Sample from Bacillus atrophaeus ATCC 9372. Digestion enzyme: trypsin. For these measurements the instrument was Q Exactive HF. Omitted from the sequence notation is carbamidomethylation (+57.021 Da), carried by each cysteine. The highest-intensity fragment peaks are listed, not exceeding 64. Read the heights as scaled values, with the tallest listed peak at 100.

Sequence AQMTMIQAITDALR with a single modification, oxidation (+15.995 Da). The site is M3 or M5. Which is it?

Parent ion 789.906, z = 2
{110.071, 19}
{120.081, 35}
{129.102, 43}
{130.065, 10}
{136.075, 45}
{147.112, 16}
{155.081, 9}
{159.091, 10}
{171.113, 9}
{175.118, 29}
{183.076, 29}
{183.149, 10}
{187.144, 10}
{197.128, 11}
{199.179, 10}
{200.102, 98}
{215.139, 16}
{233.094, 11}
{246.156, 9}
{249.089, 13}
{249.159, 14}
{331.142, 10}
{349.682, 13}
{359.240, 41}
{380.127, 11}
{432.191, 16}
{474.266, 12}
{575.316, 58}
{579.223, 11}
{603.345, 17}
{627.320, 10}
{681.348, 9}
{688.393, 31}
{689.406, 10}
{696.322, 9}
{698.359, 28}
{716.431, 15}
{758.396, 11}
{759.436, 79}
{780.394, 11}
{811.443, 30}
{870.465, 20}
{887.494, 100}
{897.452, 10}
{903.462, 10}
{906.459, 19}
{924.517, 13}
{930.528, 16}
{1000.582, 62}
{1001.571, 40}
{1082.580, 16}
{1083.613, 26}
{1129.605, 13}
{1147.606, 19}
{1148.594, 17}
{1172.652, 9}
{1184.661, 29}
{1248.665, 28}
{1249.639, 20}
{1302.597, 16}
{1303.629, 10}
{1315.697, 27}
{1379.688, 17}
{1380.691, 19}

Result: site M5, AQMTM(+15.99)IQAITDALR. Localization to M5 is in line with b4 at 432.191, y10 at 1147.606 and y11 at 1248.665; localization to M3 is not.

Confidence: firm, 99%
Fragment ions: 175.12 = y1 | 359.24 = y3 | 474.27 = y4 | 575.32 = y5 | 688.39 = y6 | 759.44 = y7 | 887.49 = y8 | 1000.58 = y9 | 1147.61 = y10 | 1248.67 = y11 | 1379.69 = y12 | 200.10 = b2 | 331.14 = b3 | 432.19 = b4 | 579.22 = b5 | 870.47 = y8-NH3 | 1083.61 = y10-CH4SO | 1129.61 = y10-H2O | 1184.66 = y11-CH4SO | 1315.70 = y12-CH4SO | 681.35 = y12-H2O^2 | 183.08 = b2-NH3 | 187.14 = int(IT-CO) | 197.13 = int(IT-H2O) | 215.14 = int(IT) | 233.09 = int(MT) | 249.09 = int(TM(+15.99)) | 380.13 = int(MTM(+15.99)) | 1380.69 = y12 M+1